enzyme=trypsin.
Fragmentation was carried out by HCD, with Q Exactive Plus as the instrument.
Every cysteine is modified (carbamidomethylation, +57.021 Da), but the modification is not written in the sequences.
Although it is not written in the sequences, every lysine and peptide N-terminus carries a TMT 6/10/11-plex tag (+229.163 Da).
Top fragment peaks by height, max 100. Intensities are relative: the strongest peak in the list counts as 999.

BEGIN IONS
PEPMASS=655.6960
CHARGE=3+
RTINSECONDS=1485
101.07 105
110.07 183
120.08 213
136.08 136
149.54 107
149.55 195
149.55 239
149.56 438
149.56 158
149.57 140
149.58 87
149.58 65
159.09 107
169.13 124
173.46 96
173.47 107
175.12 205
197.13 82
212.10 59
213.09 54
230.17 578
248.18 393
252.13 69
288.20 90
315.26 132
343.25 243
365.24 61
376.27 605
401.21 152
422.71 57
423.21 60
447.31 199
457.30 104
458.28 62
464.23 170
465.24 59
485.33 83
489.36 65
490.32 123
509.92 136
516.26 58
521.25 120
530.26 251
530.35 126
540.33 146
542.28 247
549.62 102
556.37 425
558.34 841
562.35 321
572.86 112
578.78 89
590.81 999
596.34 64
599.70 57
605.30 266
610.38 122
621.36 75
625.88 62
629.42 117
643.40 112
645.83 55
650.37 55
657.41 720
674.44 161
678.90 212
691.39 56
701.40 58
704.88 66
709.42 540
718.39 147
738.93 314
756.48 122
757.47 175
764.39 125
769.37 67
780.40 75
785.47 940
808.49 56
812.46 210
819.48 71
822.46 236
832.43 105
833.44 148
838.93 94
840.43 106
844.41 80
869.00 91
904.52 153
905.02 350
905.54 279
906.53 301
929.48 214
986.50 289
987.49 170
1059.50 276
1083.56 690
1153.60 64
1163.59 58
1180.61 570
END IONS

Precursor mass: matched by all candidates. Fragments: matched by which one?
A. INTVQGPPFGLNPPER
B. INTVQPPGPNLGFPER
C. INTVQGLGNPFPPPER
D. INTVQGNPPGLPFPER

INTVQPPGPNLGFPER, choice B. How many b and y ions match? 11 for A, 17 for B, 9 for C and 9 for D.

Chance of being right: 0.99
Peak assignments: 590.81 = y11++, 785.47 = b5, 558.34 = b3, 657.41 = b4, 1083.56 = y10, 230.17 = intact tag, 1180.61 = y11, 986.50 = y9, 605.30 = y5, 542.28 = y10++, 343.25 = b1, 929.48 = y8, 120.08 = immonium F, 175.12 = y1, 757.47 = a5, 401.21 = y3, 718.39 = y6, 540.33 = b3-H2O, 315.26 = a1, 530.35 = a3, 629.42 = a4, 832.43 = y7, 101.07 = immonium Q, 457.30 = b2, 252.13 = PPG internal, 465.24 = y8++, 1163.59 = y11-NH3, 645.83 = y12-H2O++